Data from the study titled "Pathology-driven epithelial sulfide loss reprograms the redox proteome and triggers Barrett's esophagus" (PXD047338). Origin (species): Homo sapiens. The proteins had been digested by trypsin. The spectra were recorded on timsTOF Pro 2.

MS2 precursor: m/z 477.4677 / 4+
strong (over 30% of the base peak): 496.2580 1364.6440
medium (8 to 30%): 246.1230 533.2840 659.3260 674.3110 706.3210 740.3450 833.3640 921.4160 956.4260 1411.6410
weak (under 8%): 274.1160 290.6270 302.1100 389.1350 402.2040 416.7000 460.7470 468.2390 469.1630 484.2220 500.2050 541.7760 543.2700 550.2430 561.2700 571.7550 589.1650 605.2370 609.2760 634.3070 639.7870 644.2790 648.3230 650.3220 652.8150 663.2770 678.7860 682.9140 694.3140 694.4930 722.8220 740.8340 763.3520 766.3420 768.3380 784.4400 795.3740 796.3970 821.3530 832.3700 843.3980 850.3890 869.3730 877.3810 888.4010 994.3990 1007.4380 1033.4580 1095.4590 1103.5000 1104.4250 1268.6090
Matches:
* GPSWDPFRDW[Trp->Kynurenin]YPHSR, probability 40%
* something else, probability 60%
Precursor neutral mass: 1905.842 Da
Peak annotations:
496.26	y4
659.33	y5
634.31	y9 2+
1364.64	y10
740.35	y11 2+
706.32	b11 2+
832.37	y6-NH3
1103.50	y8-NH3
674.31	y10-NH3 2+
609.28	internal-FRDW[Trp->Kynurenin]